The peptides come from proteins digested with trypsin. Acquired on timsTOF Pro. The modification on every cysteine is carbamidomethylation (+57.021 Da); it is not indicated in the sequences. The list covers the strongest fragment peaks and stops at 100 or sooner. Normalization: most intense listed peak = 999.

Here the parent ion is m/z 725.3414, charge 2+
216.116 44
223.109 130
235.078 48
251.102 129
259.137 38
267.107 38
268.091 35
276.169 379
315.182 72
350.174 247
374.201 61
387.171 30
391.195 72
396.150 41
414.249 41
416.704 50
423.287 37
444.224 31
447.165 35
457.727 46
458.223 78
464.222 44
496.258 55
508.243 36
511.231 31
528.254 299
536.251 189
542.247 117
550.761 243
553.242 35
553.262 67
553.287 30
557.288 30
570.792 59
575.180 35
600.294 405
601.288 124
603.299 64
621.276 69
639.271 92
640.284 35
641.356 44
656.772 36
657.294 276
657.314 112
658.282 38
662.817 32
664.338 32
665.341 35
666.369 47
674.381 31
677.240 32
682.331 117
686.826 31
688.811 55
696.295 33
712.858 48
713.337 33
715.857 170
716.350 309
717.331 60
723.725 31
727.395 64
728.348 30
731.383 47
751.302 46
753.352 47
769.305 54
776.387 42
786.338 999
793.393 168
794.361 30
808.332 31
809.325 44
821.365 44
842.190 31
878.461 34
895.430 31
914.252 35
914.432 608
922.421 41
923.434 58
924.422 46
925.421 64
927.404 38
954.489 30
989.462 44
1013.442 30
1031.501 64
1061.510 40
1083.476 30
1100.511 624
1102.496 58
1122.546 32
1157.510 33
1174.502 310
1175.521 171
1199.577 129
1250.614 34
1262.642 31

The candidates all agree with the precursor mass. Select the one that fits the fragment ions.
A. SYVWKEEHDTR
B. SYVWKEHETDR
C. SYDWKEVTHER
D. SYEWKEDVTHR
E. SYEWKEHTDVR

A.

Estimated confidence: very strong, 99%
Matched peaks:
276.169  y2
391.195  y3
528.254  y4
657.294  y5
786.338  y6
914.432  y7
457.727  y7(2+)
1100.511  y8
550.761  y8(2+)
1199.577  y9
600.294  y9(2+)
251.102  b2
350.174  b3
536.251  b4
664.338  b5
793.393  b6
922.421  b7
1174.502  b9
259.137  y2-17
511.231  y4-17
769.305  y6-17
1083.476  y8-17
542.247  y8-17(2+)
1157.510  b9-17
223.109  a2
716.350  p-18(2+)
267.107  int(EH)
315.182  int(WK)
396.150  int(EEH)
414.249  int(VWK)
444.224  int(WKE)